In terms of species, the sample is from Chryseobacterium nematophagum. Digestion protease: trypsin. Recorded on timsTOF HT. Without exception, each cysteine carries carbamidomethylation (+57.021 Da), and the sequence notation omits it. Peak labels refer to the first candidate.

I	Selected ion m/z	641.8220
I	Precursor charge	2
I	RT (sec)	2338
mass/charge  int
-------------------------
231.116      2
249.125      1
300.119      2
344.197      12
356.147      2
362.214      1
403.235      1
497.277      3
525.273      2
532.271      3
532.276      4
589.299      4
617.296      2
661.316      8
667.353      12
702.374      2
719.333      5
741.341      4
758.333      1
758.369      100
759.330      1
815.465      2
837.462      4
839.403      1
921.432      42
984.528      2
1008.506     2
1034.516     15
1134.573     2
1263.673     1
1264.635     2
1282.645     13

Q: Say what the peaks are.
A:
231.116  b2-18
249.125  b2
344.197  b3-18
356.147  int PEE
362.214  b3
403.235  y3
497.277  a4
525.273  b4
532.271  y4
661.316  y5
741.341  y6-17
758.369  y6
921.432  y7
1034.516  y8

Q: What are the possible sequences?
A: FTIYPEEVER (99%)